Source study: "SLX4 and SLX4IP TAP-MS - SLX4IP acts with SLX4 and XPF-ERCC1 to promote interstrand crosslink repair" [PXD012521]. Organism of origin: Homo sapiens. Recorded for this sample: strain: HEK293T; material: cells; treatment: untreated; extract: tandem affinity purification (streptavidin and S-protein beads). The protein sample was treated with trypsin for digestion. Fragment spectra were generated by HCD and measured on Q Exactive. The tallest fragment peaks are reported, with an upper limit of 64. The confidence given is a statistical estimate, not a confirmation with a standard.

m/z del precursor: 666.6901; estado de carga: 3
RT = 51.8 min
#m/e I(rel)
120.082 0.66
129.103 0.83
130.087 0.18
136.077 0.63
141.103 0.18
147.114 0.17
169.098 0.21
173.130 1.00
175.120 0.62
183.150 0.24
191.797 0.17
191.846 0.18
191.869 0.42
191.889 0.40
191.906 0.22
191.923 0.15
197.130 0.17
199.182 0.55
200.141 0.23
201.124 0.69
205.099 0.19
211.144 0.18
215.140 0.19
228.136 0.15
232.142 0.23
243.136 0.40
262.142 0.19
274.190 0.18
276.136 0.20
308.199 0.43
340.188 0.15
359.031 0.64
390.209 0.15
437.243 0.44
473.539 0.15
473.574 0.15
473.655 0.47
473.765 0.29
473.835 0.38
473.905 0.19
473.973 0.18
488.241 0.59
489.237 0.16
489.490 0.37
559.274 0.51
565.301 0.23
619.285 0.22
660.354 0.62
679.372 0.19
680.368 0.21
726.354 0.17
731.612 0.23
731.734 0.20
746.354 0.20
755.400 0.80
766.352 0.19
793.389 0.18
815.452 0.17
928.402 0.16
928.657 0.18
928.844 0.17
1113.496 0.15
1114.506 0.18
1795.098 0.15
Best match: IEEPPIPPLEQPVAPEDK - 0.90
Bond coverage: 7 of 17
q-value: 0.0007
Protein's organism: Homo sapiens
Observed mass: 1997.048 Da
Fragment ions:
147.11 → y1
262.14 → y2
488.24 → y4
559.27 → y5
755.40 → y7
660.35 → y12++
243.14 → b2
679.37 → b6
129.10 → y1-H2O
130.09 → y1-NH3
215.14 → a2